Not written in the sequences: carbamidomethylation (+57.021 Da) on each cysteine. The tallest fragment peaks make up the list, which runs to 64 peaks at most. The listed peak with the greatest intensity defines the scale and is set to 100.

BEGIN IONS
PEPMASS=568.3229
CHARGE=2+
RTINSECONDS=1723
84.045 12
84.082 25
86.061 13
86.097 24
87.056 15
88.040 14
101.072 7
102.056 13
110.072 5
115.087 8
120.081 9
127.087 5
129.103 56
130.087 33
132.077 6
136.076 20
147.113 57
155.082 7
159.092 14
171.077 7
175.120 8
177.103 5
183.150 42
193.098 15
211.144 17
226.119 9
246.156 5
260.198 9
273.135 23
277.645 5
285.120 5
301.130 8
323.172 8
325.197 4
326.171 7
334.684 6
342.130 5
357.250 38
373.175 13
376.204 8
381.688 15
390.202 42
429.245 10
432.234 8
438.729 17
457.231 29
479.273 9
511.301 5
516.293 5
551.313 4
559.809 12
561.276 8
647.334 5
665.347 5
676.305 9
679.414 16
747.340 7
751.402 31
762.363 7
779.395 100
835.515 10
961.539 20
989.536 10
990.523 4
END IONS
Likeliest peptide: NWRPPQPIK
Assignment confidence: 98%
Elemental formula: C53H82N16O12
Calculated monoisotopic mass: 1134.6298 Da
Mass error: +1.3 ppm
Cleavages seen: 8 of 8
Order taken from the database: none
Ions assigned: 779.395 = b6, 147.113 = y1, 129.103 = y1-H2O, 183.150 = int PI-CO, 390.202 = b6^2, 357.250 = y3, 130.087 = y1-NH3, 751.402 = a6, 457.231 = b3, 84.082 = immonium K-NH3, 86.097 = immonium L/I, 273.135 = a2, 961.539 = a8, 211.144 = int PI, 438.729 = b7^2, 679.414 = y6, 87.056 = a1, 381.688 = b6-NH3^2, 159.092 = immonium W, 84.045 = immonium Q-NH3, 559.809 = prec-NH3^2, 835.515 = y7, 989.536 = b8, 479.273 = int RPPQ, 226.119 = int PQ, 260.198 = y2, 323.172 = int PPQ, 301.130 = b2, 326.171 = b5^2, 762.363 = b6-NH3, 101.072 = immonium Q, 277.645 = b4^2, 511.301 = y8^2

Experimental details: Proteolysis was carried out with trypsin. The peptide ions were fragmented by HCD; the mass spectrometer was Q Exactive.